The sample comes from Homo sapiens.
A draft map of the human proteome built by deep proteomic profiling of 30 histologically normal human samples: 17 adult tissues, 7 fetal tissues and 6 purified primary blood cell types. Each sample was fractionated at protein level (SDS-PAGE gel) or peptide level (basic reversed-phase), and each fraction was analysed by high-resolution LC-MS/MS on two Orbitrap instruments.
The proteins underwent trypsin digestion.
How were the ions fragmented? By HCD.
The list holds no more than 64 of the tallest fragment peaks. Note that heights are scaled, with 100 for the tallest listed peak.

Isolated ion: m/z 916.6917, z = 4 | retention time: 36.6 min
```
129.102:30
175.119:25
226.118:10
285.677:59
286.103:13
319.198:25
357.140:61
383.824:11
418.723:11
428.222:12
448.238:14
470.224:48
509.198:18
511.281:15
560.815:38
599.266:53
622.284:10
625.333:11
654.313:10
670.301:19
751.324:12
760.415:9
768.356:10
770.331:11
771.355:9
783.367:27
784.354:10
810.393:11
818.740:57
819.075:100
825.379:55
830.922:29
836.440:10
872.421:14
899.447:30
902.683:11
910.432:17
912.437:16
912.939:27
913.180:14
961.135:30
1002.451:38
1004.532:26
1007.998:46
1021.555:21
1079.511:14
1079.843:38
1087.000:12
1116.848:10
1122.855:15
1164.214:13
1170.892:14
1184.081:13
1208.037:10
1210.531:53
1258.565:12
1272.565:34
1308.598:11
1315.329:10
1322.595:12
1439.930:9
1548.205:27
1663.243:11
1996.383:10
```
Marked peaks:
y1 175.119
internal PAG 226.118
y5(2+) 285.677
y8-NH3(2+) 418.723
b4 428.222
y10(2+) 511.281
y11(2+) 560.815
y12(2+) 625.333
b6 654.313
b7 783.367
y25(3+) 818.740
y25(3+) M+1 819.075
b15(2+) 825.379
y17(2+) 830.922
y8-NH3 836.440
prec-NH3(4+) 912.437
y29(3+) 961.135
b19(2+) 1002.451
y10-NH3 1004.532
y21(2+) 1007.998
y10 1021.555
y32(3+) 1079.511
y32(3+) M+1 1079.843
b24(2+) 1208.037
b11 1210.531
b25(2+) 1272.565
Hits: {"AAREPEEPSQDAPRDPAGEPAGGEEVPAPADRAPAR": 0.90}
Mods: none
Theoretical neutral mass: 3662.7309 Da
Error: +1.8 ppm
Intensity explained: 54%
Bonds covered: 11 of 35
Protein: APC membrane recruitment protein 2 (AMER2, Q8N7J2)
Residues: 244-279